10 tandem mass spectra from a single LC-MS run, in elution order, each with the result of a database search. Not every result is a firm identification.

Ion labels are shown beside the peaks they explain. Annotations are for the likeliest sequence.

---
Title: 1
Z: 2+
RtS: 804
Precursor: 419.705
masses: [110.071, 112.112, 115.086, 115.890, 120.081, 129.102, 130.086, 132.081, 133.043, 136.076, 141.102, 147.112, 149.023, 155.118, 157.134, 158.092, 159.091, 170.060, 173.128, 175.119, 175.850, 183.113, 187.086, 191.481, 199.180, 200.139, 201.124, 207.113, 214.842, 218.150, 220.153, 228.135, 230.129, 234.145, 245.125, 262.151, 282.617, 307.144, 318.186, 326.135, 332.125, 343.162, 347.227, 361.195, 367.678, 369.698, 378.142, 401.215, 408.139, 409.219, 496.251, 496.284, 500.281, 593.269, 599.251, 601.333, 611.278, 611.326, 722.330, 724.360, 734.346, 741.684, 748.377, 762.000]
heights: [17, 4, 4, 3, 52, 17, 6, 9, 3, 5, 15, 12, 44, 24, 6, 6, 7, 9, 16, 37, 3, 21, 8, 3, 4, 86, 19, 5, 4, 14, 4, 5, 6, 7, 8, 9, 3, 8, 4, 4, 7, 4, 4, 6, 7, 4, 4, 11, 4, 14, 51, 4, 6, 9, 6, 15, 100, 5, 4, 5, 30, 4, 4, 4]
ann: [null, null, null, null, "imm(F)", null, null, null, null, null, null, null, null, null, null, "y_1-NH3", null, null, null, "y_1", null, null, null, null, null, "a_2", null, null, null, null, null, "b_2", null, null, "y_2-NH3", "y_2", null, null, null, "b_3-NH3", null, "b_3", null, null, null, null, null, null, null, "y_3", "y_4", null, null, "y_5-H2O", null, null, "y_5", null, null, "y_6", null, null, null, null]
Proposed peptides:
1) NIN[Deamidated]SFSR (high, 99%)
Matched intensity: 47%

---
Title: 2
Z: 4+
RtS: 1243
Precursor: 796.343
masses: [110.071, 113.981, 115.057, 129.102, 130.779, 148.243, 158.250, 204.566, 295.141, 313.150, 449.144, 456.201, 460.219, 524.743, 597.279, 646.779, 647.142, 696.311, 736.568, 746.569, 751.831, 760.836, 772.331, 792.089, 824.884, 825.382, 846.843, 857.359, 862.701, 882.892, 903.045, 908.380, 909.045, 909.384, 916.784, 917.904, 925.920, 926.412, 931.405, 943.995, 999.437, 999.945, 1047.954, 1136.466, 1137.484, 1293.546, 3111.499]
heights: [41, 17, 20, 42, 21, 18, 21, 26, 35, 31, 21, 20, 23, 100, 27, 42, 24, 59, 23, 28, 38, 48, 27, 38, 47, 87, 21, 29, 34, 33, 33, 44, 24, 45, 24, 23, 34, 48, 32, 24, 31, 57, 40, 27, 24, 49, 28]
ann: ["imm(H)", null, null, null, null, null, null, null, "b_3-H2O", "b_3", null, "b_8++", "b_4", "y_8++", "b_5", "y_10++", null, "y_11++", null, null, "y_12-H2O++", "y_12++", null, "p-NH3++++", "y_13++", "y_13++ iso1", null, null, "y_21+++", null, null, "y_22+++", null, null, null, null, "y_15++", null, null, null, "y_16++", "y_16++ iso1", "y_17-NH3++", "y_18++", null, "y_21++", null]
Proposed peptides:
1) PSQFHGEQC[Carbamidomethyl]NFSDKEVEDC[Carbamidomethyl]VSNRPC[Carbamidomethyl]R (fairly high, 90%)
Matched intensity: 59%

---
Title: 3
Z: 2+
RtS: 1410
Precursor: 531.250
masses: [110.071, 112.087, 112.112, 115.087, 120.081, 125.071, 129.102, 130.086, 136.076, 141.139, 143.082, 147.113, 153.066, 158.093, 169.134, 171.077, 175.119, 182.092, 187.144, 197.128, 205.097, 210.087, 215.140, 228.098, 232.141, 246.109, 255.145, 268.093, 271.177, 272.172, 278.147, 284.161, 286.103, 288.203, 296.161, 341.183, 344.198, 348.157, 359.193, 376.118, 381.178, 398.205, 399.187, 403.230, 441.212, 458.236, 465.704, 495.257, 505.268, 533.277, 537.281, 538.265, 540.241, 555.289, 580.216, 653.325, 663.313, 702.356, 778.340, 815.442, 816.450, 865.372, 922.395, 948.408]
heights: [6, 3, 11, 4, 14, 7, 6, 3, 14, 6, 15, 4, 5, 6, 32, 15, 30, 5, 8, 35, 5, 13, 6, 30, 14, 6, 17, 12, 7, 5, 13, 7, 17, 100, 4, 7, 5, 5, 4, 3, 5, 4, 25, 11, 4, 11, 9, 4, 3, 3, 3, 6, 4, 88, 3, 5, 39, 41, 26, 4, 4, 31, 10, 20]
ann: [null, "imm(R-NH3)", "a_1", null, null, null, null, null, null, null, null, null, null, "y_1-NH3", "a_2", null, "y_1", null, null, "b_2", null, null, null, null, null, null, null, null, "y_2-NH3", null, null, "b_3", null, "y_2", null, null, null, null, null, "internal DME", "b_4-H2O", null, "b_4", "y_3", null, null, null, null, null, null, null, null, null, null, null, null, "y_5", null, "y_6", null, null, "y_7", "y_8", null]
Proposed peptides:
1) [Delta:H(2)C(2)]-LGSDMEDLR (fairly high, 85%)
2) another sequence or form (very low, 15%)
Matched intensity: 44%

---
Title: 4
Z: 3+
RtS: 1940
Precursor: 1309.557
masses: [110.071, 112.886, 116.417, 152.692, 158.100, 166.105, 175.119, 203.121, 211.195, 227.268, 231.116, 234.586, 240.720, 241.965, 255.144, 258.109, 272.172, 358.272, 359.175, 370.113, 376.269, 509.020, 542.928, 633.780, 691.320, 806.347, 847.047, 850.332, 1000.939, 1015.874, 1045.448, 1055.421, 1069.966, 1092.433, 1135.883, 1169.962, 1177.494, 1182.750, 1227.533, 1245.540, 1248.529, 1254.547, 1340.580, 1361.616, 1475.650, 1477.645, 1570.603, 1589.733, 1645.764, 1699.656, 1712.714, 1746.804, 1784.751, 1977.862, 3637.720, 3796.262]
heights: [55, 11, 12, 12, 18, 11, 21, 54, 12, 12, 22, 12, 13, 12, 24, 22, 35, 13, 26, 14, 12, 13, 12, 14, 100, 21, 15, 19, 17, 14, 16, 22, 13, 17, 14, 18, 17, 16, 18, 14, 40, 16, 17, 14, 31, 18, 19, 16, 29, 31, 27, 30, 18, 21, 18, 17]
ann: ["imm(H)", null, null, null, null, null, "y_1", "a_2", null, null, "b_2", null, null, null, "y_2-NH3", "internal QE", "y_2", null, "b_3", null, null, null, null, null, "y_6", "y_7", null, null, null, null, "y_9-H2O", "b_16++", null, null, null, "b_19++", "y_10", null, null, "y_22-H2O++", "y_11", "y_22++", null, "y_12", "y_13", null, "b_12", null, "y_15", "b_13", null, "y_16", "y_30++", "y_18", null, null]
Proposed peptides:
1) MVQEQC[Carbamidomethyl]C[Carbamidomethyl]QNQLEELHC[Carbamidomethyl]ATGINLANEQDSC[Carbamidomethyl]ATPR + a sodium ion in place of a proton (+21.982 Da) (site open) (fairly high, 90%)

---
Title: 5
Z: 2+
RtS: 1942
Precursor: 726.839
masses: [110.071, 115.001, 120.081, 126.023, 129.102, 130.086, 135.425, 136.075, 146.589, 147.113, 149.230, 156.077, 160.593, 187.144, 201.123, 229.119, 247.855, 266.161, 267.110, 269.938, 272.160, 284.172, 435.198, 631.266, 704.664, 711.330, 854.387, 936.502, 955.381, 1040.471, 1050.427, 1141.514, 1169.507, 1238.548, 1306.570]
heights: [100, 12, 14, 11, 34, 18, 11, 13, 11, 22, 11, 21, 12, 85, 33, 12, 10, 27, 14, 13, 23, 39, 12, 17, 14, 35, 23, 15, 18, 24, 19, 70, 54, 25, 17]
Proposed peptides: unidentified

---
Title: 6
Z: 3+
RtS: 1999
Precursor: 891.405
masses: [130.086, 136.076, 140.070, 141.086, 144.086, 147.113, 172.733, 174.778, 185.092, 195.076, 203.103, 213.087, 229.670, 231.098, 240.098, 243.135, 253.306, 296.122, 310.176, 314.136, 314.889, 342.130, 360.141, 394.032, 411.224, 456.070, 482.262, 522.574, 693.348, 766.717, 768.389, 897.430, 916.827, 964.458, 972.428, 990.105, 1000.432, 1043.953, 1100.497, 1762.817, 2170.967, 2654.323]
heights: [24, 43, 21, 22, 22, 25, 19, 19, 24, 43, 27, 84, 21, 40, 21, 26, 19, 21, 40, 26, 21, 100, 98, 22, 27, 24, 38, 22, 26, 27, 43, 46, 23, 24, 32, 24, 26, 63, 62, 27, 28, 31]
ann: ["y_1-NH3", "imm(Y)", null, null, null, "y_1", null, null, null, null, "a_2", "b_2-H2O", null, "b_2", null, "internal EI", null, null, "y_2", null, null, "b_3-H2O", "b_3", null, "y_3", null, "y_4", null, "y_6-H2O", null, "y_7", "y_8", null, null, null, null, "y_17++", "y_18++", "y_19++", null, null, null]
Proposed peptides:
1) ETEILSGSWTEQTYQEGTQATYK with a sodium ion in place of a proton (+21.982 Da); the site is not settled (fairly high, 90%)

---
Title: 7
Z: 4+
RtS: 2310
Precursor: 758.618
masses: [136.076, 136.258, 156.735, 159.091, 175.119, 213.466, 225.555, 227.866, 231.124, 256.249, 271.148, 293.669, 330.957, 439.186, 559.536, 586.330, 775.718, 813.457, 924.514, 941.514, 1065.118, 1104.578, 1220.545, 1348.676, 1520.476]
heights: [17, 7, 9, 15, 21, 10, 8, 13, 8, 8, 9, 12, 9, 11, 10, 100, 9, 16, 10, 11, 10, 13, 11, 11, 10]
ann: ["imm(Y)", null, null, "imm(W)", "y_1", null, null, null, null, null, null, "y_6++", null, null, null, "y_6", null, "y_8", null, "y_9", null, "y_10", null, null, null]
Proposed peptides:
1) VSITC[Carbamidomethyl]SGSSNNIGSYGVGWYQQVPGSGLR selected as M+1 (low, 60%)
2) another sequence or form (low, 40%)

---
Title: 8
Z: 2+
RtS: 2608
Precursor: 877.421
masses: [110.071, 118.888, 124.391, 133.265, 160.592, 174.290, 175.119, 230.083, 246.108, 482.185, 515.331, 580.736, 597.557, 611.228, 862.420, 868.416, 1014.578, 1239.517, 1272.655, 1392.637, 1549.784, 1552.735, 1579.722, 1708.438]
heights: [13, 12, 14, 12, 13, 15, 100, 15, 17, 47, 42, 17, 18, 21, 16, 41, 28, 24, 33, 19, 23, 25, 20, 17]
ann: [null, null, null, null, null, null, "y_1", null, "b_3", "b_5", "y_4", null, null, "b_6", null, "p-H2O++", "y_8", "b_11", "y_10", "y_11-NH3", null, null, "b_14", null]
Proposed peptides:
1) SSAVDEEALWEQLVR, carrying a sodium ion in place of a proton (+21.982 Da) at an undetermined site (low, 40%)
2) another sequence or form (low, 60%)

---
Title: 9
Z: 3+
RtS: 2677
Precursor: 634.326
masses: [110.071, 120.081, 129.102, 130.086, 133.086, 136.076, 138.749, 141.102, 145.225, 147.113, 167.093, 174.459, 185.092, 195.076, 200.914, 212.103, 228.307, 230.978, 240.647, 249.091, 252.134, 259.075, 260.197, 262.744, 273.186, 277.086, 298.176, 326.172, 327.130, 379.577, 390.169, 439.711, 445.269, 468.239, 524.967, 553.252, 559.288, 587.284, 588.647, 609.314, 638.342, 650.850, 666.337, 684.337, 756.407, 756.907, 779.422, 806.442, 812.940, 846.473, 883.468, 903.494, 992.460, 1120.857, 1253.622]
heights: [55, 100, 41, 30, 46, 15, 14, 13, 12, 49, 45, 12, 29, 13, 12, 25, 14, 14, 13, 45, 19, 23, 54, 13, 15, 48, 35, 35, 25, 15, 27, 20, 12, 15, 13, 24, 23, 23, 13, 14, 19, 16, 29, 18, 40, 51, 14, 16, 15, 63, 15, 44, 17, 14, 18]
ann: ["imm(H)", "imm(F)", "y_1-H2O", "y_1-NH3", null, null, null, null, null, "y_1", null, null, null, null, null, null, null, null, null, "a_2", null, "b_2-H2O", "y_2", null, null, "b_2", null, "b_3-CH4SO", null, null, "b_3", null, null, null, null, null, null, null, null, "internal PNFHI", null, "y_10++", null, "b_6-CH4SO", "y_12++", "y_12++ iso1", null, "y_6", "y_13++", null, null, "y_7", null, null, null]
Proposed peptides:
1) M[Oxidation]ELPNFHIPD[Carbamidomethyl]NLFLK (low, 60%)
2) M[Oxidation]ELPNFH[Carbamidomethyl]IPDNLFLK (very low, 10%)
3) another sequence or form (very low, 30%)
Too few site-determining ions to place the modification firmly.

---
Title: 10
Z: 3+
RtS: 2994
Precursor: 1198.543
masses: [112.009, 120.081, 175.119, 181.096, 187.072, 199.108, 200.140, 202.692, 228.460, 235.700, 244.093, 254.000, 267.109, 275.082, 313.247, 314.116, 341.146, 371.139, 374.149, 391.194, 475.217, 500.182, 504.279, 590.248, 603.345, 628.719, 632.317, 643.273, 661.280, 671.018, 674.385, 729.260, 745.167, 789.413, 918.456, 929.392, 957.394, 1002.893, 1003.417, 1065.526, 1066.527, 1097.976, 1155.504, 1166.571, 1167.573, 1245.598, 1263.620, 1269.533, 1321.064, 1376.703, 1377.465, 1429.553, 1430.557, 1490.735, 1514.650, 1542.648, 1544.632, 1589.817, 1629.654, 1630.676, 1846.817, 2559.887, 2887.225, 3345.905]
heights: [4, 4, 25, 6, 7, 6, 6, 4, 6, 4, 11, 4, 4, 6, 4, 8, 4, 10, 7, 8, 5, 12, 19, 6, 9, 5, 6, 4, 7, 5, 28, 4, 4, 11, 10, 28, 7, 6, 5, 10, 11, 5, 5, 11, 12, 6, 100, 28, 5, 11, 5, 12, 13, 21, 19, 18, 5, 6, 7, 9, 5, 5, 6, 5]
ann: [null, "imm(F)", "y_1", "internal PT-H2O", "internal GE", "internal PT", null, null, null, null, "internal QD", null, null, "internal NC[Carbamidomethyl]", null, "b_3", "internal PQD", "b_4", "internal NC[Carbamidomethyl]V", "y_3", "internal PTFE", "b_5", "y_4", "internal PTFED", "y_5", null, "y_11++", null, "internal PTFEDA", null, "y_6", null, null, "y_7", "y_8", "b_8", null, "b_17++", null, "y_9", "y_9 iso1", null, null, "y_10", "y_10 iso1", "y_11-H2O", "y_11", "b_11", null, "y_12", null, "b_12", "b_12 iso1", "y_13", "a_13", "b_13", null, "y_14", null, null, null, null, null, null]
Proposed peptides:
1) C[Pyro-carbamidomethyl]LGGEWSRPQDC[Carbamidomethyl]ISTNC[Carbamidomethyl]VNLPTFEDAVLTDR (medium, 70%)
2) another sequence or form (very low, 30%)

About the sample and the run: Protease: trypsin. MS used: Q Exactive.